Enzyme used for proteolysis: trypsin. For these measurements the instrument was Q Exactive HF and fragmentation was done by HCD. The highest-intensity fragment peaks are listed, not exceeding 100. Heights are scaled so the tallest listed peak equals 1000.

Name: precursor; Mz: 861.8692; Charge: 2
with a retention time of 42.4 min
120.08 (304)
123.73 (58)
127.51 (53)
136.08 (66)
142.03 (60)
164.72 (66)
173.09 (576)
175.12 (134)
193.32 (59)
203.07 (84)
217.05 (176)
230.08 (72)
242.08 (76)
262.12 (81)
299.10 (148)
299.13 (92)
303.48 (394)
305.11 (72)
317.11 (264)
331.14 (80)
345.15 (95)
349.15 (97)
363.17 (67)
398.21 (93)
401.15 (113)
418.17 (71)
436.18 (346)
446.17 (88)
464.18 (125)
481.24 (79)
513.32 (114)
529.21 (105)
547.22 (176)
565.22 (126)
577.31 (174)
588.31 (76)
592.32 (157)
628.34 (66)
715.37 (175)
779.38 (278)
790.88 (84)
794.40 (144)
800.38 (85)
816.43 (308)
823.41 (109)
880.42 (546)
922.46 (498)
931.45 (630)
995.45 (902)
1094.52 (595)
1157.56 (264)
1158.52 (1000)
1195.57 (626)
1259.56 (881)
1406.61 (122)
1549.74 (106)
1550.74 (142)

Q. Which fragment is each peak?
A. 175.12 y1, 577.31 y5, 779.38 y7, 880.42 y8, 995.45 y9, 1158.52 y10, 1259.56 y11, 1406.61 y12, 203.07 b2, 317.11 b4, 464.18 b5, 565.22 b6, 715.37 y7-CH4SO, 931.45 y9-CH4SO, 1094.52 y10-CH4SO, 1195.57 y11-CH4SO, 242.08 b3-H2O, 299.10 b4-H2O, 446.17 b5-H2O, 547.22 b6-H2O, 436.18 a5, 230.08 internal-DGG, 262.12 internal-GGF, 363.17 internal-GGFT, 120.08 immonium F, 136.08 immonium Y

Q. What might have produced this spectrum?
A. SDGGFTYDTSDM[+15.9949]AAIR
Assignment confidence: 99%

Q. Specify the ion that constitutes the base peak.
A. m/z 1158.52 = y10; the last 10 residues (YDTSDMAAIR), charge 1+.

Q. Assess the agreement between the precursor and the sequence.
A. Using the theoretical m/z of 861.8674, one obtains an error of +2.1 ppm.